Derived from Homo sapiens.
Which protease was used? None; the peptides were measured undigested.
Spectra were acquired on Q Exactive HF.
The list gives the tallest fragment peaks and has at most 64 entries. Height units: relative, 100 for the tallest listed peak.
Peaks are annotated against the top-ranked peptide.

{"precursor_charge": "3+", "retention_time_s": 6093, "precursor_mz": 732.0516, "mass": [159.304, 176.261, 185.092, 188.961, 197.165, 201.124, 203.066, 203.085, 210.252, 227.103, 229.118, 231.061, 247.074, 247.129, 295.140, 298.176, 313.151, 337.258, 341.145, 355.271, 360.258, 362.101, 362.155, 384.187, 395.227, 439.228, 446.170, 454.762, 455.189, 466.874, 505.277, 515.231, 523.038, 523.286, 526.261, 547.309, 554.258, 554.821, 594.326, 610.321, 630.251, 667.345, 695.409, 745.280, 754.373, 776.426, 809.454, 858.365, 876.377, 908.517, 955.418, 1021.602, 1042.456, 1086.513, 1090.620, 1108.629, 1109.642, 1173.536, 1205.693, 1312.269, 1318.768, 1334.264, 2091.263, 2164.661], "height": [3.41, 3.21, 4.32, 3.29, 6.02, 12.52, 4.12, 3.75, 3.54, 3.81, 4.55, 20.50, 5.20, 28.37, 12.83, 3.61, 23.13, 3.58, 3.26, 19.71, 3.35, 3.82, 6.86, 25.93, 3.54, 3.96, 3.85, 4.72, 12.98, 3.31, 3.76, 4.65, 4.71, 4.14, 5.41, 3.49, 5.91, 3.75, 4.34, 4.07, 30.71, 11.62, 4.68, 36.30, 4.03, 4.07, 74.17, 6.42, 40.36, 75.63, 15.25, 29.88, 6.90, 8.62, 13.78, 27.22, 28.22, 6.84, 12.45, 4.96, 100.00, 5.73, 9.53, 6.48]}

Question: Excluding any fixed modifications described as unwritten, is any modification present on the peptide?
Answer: No, nothing to report.

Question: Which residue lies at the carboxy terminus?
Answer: Residue: leucine or isoleucine (L/I).

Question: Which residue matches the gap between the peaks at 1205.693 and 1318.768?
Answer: Observed 113.075, residue mass 113.084, matched to leucine or isoleucine (L/I).

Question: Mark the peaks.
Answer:
mz,ion
247.129,y2
362.155,y3
876.377,y8
1086.513,y10
1173.536,y11
355.271,b3
695.409,b6
809.454,b7
908.517,b8
454.762,b8^2+
1021.602,b9
1108.629,b10
554.821,b10^2+
1205.693,b11
1318.768,b12
229.118,y2-H2O
858.365,y8-H2O
337.258,b3-H2O
1090.620,b10-H2O
185.092,internal-SP
201.124,internal-LS
203.066,internal-DD-CO
203.085,internal-AM
227.103,internal-PE
231.061,internal-DD
247.074,internal-MD
295.140,internal-PSQ-H2O
298.176,internal-LSP
313.151,internal-PSQ
341.145,internal-PEN
362.101,internal-MDD
384.187,internal-PSQA
395.227,internal-SPLP
446.170,internal-QAMD
455.189,internal-PENN
515.231,internal-PSQAM
523.286,internal-PLPSQ
554.258,internal-PENNV
594.326,internal-PLPSQA
630.251,internal-PSQAMD
1109.642,b10 isotope

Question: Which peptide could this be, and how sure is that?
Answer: KLLPENNVLSPLPSQAMDDL
Confidence in the match: 0.99

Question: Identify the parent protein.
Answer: Cellular tumor antigen p53 (TP53, P04637), residues 24 to 43.

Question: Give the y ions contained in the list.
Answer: y2, y3, y8, y10 and y11.

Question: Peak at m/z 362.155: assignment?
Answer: Peak m/z 362.155 -> y3: the last 3 residues (DDL), charge 1+.

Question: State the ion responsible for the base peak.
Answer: The identity of the m/z 1318.768 peak is b12: the first 12 residues (KLLPENNVLSPL), charge 1+.